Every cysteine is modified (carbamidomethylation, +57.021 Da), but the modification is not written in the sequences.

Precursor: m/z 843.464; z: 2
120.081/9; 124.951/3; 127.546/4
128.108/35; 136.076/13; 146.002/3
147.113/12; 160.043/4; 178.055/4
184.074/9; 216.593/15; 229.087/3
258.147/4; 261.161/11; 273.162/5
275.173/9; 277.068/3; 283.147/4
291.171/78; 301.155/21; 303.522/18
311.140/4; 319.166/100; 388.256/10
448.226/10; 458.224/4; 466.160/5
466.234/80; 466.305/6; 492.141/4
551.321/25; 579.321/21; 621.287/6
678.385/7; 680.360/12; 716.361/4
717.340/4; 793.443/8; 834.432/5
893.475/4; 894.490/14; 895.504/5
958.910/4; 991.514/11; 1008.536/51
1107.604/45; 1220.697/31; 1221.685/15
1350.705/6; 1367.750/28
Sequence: [Acetyl]-LYFLVNTLEYLQK (prob. 0.80)
Neutral mass: 1684.913 Da
Fragment assignments:
mz,ion
120.08,imm(F)
128.11,a1
136.08,imm(Y)
147.11,y1
258.15,y2-NH3
261.16,FL internal
275.17,y2
283.15,YF-CO internal
291.17,a2
301.16,b2-H2O
311.14,YF internal
319.17,b2
388.26,y3
448.23,b3-H2O
458.22,NTLE internal
466.23,b3
551.32,y4
579.32,b4
678.39,b5
680.36,y5
793.44,y6
893.48,b7
894.49,y7
991.51,y8-NH3
1008.54,y8
1107.60,y9
1220.70,y10
1350.71,y11-NH3
1367.75,y11

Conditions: The sample was prepared from Cohnella sp. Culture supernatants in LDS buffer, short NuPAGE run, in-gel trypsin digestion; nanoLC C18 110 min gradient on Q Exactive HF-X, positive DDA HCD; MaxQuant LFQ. Recorded for this sample: strain: 56 VKM B-36720; genome: JAZDQE000000000; material: culture supernatant (secretome); extract: in-gel tryptic digest. The digest was prepared with trypsin. The technique used to fragment the peptides was HCD.